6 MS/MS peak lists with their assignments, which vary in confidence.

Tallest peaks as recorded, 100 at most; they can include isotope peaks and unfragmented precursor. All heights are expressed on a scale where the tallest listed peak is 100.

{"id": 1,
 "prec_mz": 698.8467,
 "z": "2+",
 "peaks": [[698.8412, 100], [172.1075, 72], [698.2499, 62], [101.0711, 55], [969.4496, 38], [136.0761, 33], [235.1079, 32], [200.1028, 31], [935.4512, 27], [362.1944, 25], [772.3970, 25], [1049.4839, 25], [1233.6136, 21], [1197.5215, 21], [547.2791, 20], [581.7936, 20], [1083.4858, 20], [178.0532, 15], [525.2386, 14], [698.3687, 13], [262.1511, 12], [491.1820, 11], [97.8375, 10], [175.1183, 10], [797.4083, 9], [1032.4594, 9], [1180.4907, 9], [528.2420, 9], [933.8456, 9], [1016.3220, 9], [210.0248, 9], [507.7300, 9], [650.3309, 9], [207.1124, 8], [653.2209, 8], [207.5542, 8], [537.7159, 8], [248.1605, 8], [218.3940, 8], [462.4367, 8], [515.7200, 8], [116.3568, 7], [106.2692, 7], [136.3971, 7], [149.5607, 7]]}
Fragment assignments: y1 at 175.1183 | y6 at 772.3970 | y7 at 935.4512 | y8 at 1049.4839 | y9^2 at 581.7936 | y10 at 1233.6136 | b2 at 235.1079 | y8-NH3 at 1032.4594 | a2 at 207.1124 | precursor^2 at 698.8412 | imm(Y) at 136.0761
Hits: {"YALNYKE[+57.0215]EGPR": "very low, 35%", "YALNYKEE[+57.0215]GPR": "very low, 30%", "YALNYK[+57.0215]EEGPR": "very low, 5%"}
Same sequence; the site is what is uncertain.

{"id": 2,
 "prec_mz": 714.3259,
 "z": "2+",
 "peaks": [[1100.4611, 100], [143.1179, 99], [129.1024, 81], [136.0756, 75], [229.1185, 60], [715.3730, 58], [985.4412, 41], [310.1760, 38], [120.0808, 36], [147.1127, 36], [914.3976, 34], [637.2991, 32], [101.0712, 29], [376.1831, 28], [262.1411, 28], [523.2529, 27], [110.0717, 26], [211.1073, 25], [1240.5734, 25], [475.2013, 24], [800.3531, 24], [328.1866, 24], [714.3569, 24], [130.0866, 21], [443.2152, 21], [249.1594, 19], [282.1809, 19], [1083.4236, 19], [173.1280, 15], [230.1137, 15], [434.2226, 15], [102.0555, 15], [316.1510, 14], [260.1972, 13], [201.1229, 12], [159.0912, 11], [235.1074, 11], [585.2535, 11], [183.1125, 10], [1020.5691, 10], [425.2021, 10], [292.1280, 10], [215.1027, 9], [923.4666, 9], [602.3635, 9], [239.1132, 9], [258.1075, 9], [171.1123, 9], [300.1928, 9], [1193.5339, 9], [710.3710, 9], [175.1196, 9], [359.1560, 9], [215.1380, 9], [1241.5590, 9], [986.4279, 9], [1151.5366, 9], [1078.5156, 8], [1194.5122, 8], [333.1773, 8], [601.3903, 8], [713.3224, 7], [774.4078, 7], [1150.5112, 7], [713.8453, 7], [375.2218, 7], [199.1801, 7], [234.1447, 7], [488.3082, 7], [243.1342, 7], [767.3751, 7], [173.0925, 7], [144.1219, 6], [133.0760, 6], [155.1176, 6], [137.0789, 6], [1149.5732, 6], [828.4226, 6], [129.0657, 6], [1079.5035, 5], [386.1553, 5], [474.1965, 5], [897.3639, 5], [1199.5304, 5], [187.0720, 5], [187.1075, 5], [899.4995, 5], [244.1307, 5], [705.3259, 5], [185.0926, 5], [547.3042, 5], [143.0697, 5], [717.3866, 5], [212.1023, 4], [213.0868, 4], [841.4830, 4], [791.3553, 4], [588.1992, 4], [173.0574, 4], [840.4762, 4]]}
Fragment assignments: y1 at 147.1127 | y2 at 262.1411 | y3 at 376.1831 | y4 at 523.2529 | y5 at 637.2991 | y6 at 800.3531 | y7 at 914.3976 | y8 at 985.4412 | y9 at 1100.4611 | y10 at 1199.5304 | b2 at 229.1185 | b3 at 328.1866 | b4 at 443.2152 | b7 at 791.3553 | y1-H2O at 129.1024 | y1-NH3 at 130.0866 | y2-H2O at 244.1307 | y3-NH3 at 359.1560 | y7-NH3 at 897.3639 | y9-NH3 at 1083.4236 | b2-H2O at 211.1073 | b3-H2O at 310.1760 | b4-H2O at 425.2021 | a2 at 201.1229 | a3 at 300.1928 | precursor-H2O^2 at 705.3259 | internal-DA at 187.0720 | internal-VD-CO at 187.1075 | internal-VD at 215.1027 | internal-TVD at 316.1510 | imm(F) at 120.0808 | imm(Y) at 136.0756 | imm(Y) iso1 at 137.0789
Hits: {"[+27.9949]-VTVDANYNFNDK": "fairly high, 85%", "VT[+27.9949]VDANYNFNDK": "very low, 5%"}
Same sequence; the site is what is uncertain.
PTMs: formylation on the N-terminus
Calculated monoisotopic mass: 1426.6365 Da

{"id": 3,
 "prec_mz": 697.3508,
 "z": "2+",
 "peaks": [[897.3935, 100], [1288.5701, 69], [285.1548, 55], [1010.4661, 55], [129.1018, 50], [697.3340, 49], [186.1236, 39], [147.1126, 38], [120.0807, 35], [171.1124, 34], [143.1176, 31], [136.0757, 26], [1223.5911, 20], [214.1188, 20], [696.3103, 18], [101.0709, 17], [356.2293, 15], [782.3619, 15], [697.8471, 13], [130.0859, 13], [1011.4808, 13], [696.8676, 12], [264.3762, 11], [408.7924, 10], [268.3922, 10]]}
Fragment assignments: y1 at 147.1126 | y6 at 782.3619 | y7 at 897.3935 | y10 at 1223.5911 | b2 at 171.1124 | b3 at 285.1548 | y1-H2O at 129.1018 | y1-NH3 at 130.0859 | a2 at 143.1176 | internal-VN-CO at 186.1236 | internal-VN at 214.1188 | imm(Q) at 101.0709 | imm(Y) at 136.0757
Hits: {"AVNVLN[+0.9840]NQTEYK": "fairly high, 95%"}
PTMs: deamidation on N6
Calculated monoisotopic mass: 1392.6885 Da
Organism: Flavobacterium johnsoniae

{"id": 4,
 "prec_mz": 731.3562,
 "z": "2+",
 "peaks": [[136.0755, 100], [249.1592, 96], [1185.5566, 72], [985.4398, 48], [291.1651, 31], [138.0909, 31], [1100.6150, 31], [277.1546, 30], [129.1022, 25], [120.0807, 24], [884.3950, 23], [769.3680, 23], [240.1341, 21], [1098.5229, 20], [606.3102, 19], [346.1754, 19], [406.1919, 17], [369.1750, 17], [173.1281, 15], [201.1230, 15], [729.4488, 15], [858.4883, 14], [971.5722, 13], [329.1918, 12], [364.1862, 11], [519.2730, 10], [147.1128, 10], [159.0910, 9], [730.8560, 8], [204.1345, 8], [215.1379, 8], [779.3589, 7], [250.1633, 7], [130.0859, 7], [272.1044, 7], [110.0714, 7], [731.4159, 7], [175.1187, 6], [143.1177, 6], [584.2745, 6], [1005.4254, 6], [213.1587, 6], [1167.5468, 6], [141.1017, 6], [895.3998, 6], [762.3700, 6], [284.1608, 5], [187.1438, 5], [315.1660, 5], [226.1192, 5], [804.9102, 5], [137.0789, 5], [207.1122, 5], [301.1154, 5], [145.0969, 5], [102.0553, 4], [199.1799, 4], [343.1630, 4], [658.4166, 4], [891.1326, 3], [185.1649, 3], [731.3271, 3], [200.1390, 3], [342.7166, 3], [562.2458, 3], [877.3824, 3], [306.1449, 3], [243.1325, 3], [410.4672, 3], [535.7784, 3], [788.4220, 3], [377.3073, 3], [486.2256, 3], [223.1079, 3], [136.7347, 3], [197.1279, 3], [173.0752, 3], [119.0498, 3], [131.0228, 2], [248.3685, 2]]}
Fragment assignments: -
Hits: no reliable match

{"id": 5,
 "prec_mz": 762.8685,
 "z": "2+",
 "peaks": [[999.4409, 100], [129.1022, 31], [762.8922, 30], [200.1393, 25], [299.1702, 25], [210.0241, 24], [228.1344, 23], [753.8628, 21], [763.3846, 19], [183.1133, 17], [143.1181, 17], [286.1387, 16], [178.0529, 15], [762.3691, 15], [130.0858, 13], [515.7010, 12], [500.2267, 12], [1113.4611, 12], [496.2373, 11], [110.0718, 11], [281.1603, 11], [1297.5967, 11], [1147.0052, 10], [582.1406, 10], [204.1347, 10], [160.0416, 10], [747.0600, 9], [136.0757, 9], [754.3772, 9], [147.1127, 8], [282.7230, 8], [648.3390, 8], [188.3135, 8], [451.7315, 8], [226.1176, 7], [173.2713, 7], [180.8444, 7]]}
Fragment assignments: y1 at 147.1127 | y3 at 496.2373 | y7 at 999.4409 | y7^2 at 500.2267 | y10 at 1297.5967 | b2 at 228.1344 | b3 at 299.1702 | y1-H2O at 129.1022 | y1-NH3 at 130.0858 | b3-H2O at 281.1603 | a2 at 200.1393 | precursor-H2O^2 at 753.8628 | internal-PQ at 226.1176 | imm(Y) at 136.0757
Hits: {"QVALNPQYDYE[+57.0215]K": "very low, 35%"}

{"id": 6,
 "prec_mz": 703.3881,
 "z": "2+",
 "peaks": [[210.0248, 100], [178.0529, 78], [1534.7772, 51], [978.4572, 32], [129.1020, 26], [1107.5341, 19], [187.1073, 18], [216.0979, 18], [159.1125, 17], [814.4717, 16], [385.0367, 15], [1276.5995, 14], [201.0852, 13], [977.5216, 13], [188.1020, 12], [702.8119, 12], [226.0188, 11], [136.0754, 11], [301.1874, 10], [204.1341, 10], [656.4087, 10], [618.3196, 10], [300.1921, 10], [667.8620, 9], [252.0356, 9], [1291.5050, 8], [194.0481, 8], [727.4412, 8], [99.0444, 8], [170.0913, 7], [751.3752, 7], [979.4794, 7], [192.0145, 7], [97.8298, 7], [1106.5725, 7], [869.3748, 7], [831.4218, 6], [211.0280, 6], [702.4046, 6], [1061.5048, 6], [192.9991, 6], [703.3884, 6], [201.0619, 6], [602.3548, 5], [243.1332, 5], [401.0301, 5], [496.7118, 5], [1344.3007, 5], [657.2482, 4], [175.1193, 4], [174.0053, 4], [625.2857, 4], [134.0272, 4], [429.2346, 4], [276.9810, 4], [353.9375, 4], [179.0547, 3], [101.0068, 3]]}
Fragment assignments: -
Hits: unknown

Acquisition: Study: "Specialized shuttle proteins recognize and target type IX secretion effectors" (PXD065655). Origin (species): Flavobacterium johnsoniae. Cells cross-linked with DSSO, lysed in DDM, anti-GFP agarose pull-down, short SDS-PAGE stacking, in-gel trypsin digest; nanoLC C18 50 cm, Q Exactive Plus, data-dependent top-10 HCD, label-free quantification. enzyme=trypsin. Measured on Q Exactive Plus. The software merged each recognised isotope cluster into one peak at charge 1.